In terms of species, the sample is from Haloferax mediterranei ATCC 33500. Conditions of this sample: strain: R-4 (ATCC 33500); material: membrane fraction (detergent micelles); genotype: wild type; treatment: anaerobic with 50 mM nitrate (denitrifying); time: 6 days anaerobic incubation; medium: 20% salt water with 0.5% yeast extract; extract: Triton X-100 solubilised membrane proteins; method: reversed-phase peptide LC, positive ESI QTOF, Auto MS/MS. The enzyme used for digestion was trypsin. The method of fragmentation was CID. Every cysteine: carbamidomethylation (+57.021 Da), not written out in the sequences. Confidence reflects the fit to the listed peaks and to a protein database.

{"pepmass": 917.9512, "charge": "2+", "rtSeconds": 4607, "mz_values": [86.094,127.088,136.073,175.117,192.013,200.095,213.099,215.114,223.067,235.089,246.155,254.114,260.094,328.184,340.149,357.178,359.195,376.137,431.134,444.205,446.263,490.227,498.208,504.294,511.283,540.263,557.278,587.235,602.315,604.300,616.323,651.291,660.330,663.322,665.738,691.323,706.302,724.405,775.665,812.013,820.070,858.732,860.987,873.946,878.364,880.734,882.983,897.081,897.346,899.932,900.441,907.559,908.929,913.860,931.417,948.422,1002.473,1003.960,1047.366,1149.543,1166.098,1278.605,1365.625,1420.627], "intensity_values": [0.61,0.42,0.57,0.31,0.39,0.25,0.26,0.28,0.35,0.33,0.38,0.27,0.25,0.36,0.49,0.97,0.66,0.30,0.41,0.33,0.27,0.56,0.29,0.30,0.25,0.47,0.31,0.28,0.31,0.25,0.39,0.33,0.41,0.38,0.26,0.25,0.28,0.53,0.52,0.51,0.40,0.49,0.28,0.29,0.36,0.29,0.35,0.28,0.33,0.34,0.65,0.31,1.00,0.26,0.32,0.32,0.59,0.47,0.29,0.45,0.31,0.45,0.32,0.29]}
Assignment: QEVLSEFDVQGLDEAR (0.99)
Elemental formula: C78H123N21O30; Precursor mass error: +7.3 ppm
Labelled peaks: {"86.094": "imm. L/I", "175.117": "y1", "246.155": "y2", "340.149": "b3-NH3", "357.178": "b3", "490.227": "y4", "540.263": "b5-NH3", "660.330": "y6", "908.929": "p-H2O^2", "931.417": "b8-NH3", "948.422": "b8", "1002.473": "y9", "1149.543": "y10", "1278.605": "y11", "1365.625": "y12"}